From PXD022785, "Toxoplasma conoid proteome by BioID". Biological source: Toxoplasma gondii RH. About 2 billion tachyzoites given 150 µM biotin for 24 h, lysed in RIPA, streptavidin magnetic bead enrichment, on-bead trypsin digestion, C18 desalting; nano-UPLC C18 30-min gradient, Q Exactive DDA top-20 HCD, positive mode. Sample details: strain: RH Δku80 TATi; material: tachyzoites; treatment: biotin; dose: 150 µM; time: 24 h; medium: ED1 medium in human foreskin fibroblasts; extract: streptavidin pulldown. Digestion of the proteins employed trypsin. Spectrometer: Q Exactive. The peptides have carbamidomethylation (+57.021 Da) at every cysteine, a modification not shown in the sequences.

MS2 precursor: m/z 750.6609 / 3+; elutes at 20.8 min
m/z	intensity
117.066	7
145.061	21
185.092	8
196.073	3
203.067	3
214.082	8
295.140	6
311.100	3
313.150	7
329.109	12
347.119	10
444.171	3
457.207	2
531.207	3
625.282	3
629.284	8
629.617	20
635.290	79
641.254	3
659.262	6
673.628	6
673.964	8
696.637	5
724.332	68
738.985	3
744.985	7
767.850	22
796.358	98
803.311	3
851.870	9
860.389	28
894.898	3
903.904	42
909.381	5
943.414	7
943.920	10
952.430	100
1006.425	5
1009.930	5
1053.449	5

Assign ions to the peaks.
1006.43 (y9); 625.28 (y11^2+); 724.33 (y13^2+); 767.85 (y14^2+); 796.36 (y15^2+); 860.39 (y16^2+); 903.90 (y17^2+); 952.43 (y18^2+); 673.63 (y19^3+); 145.06 (b2); 347.12 (b4); 444.17 (b5); 531.21 (b6); 659.26 (b7); 803.31 (b9); 851.87 (y16-NH3^2+); 894.90 (y17-H2O^2+); 943.92 (y18-NH3^2+); 214.08 (b3-H2O); 329.11 (b4-H2O); 641.25 (b7-H2O); 117.07 (a2); 744.99 (prec-NH3^3+); 185.09 (internal PS); 203.07 (internal SD); 295.14 (internal PSQ-H2O); 313.15 (internal PSQ); 673.96 (y19^3+ iso1)

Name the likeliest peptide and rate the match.
GSSDPSQGSPTSRPGEAETSCR [99%]